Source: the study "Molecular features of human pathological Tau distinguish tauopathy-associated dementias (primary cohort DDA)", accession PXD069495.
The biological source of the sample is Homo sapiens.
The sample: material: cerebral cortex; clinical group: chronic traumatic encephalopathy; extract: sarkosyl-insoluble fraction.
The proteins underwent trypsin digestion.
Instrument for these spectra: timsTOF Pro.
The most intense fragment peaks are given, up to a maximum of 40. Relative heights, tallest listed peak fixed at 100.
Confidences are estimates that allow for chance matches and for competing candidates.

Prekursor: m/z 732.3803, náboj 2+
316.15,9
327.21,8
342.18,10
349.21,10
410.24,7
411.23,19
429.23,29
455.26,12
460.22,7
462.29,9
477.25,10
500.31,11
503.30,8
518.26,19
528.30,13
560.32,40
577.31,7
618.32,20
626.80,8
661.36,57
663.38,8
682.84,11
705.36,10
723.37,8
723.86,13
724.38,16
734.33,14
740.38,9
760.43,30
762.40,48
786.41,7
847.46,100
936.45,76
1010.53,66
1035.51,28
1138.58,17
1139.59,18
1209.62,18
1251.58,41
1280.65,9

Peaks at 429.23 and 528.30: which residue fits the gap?
Taking the difference yields 99.07, in agreement with valine (V), residue mass 99.07.

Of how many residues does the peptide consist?
Number of residues: 13.

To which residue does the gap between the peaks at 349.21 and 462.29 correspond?
They sit 113.08 apart, and that matches leucine or isoleucine (L/I) (residue mass 113.08).

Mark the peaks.
y3	349.21
y4	462.29
y5	577.31
y7	762.40
y8	936.45
y9	1035.51
y9++	518.26
y11	1251.58
y12++	682.84
b4	429.23
b5	528.30
y8-NH3++	460.22
b4-H2O	411.23
a5	500.31
prec-H2O++	723.37
prec-NH3++	723.86
int. SEV	316.15

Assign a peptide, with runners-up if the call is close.
1. VLSEVC(+71.04)GQDITTK [confident, 99%]

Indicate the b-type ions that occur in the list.
b4 and b5.

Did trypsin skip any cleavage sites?
Zero missed sites.